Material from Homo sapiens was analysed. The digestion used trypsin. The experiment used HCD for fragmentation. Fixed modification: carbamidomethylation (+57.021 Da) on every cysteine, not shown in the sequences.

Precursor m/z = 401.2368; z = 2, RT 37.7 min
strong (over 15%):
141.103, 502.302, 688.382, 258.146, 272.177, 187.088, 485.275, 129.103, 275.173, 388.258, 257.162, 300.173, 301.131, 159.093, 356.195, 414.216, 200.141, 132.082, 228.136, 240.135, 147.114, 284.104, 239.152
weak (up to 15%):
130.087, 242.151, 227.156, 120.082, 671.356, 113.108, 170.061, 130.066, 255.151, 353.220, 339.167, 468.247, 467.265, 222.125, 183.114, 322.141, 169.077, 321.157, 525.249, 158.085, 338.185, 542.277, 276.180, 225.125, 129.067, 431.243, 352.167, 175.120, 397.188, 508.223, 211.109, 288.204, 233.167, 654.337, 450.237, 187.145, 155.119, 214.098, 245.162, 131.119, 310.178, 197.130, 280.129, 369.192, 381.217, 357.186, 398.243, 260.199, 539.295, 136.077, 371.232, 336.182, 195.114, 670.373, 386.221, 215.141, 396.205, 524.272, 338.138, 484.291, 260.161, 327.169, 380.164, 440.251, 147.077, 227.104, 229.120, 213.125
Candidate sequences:
* LWNLQK	45%
* LWNIQK	45%
* IWNLQK	5%
Explained peaks (top candidate):
mz,ion
147.114,y1
275.173,y2
388.258,y3
502.302,y4
688.382,y5
300.173,b2
414.216,b3
129.103,y1-H2O
130.087,y1-NH3
257.162,y2-H2O
258.146,y2-NH3
371.232,y3-NH3
484.291,y4-H2O
485.275,y4-NH3
671.356,y5-NH3
336.182,y5-NH3 2+
396.205,b3-H2O
397.188,b3-NH3
272.177,a2
386.221,a3
200.141,int. NL-CO
228.136,int. NL
242.151,int. LQ
301.131,int. WN
356.195,int. NLQ
542.277,int. WNLQ
159.093,immonium W